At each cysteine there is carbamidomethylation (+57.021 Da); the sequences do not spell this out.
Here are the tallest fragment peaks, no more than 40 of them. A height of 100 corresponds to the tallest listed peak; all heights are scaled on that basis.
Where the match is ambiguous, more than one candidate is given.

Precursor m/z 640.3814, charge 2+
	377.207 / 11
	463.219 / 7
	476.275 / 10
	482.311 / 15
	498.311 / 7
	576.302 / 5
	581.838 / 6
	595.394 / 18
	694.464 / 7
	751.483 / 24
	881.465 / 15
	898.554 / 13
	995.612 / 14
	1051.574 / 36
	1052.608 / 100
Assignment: VQGPFGVIRPPL (confidence 99%)
Modified residues: none
Calculated mass: 1278.7448 Da
Precursor error: +2.7 ppm
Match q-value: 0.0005
Residues the ladder does not order: V1-G3, R9-L12
Peak identities:
* 482.311 = y4
* 498.311 = y9^2
* 595.394 = y5
* 694.464 = y6
* 751.483 = y7
* 898.554 = y8
* 995.612 = y9

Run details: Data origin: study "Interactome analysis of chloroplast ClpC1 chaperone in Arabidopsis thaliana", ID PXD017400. The sample comes from Arabidopsis thaliana. In vivo substrate trapping of the chloroplast chaperone CLPC1 in Arabidopsis thaliana. Rosette leaf extracts from plants expressing STREPII-tagged CLPC1 wild type or a Walker B trap mutant were affinity purified and analysed by gel-slice LC-MS/MS to find enriched interactors. Conditions of this sample: material: rosette leaf, StrepTactin affinity eluate. The protein sample was treated with trypsin for digestion. The mass spectrometer was Q Exactive.